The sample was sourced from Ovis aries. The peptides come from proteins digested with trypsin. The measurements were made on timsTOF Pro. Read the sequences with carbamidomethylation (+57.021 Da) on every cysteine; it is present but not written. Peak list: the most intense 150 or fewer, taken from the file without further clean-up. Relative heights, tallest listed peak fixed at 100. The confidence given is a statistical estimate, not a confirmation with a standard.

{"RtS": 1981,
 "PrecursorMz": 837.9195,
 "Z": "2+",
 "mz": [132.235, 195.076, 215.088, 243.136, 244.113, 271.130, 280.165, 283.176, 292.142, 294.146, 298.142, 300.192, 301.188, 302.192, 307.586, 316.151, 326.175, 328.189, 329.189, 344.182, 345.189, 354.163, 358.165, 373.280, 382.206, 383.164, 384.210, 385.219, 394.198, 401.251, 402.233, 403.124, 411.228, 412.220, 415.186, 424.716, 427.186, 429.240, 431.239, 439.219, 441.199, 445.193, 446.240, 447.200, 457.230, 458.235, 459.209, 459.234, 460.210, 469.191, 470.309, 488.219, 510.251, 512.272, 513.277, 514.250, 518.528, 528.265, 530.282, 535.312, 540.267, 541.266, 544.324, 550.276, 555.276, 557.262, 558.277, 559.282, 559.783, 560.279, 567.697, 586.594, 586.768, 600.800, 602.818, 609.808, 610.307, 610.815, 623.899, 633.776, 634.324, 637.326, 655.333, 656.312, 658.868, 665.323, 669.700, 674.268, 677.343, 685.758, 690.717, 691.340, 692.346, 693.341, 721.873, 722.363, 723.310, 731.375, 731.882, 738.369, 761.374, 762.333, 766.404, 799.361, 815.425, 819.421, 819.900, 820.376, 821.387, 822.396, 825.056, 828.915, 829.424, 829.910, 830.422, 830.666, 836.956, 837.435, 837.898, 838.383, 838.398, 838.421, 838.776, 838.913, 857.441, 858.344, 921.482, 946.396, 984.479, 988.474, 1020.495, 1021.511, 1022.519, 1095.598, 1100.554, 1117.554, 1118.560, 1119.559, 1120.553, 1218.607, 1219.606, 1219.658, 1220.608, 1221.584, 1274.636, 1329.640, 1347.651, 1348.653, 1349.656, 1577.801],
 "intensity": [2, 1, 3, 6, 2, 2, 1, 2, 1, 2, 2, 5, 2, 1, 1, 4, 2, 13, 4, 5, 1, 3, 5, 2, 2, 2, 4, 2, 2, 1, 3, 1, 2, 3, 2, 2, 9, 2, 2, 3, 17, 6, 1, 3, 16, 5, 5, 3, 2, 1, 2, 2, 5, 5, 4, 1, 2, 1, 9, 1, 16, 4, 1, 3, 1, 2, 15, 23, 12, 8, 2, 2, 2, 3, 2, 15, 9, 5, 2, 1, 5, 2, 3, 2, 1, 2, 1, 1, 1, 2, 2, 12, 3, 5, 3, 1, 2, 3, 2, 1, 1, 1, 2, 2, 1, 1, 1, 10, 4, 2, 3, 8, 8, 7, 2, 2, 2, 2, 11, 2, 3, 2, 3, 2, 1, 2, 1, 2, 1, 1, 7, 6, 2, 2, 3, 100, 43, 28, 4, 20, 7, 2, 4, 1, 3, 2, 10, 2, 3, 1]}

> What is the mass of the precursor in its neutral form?
From (m/z − 1.00728) × 2 we get 1673.824 Da.

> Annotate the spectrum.
301.188 = y(3) +GPK, 402.233 = y(4) +T, 634.324 = y(6) +TM, 691.340 = y(7) +G, 820.376 = y(8) +E, 1020.495 = y(10) +SL, 1117.554 = y(11) +P, 559.282 = y(11)++, 1218.607 = y(12) +T, 609.808 = y(12)++, 1347.651 = y(13) +E, 328.189 = b(3) +VDI, 457.230 = b(4) +E, 558.277 = b(5) +T, 655.333 = b(6) +P, 984.479 = b(9) +SLE, 283.176 = y(3)-H2O, 550.276 = y(11)-H2O++, 600.800 = y(12)-H2O++, 1329.640 = y(13)-H2O, 665.323 = y(13)-H2O++, 721.873 = y(14)-H2O++, 722.363 = y(14)-NH3++, 439.219 = b(4)-H2O, 540.267 = b(5)-H2O, 637.326 = b(6)-H2O, 300.192 = a(3), 530.282 = a(5), 828.915 = precursor-H2O++, 243.136 = internal IE, 344.182 = internal IET, 459.209 = internal DIET, 329.189 = b(3) iso1, 345.189 = internal IET iso1, 458.235 = b(4) iso1, 459.234 = b(4) iso2, 460.210 = internal DIET iso1, 541.266 = b(5)-H2O iso1, 559.783 = y(11)++ iso1, 610.307 = y(12)++ iso1, 692.346 = y(7) iso1, 1118.560 = y(11) iso1, 1119.559 = y(11) iso2, 1120.553 = y(11) iso3, 1219.606 = y(12) iso1, 1220.608 = y(12) iso2, 1348.653 = y(13) iso1, 1349.656 = y(13) iso2

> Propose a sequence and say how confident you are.
VDIETPSLEGTMTGPK (prob. 99%)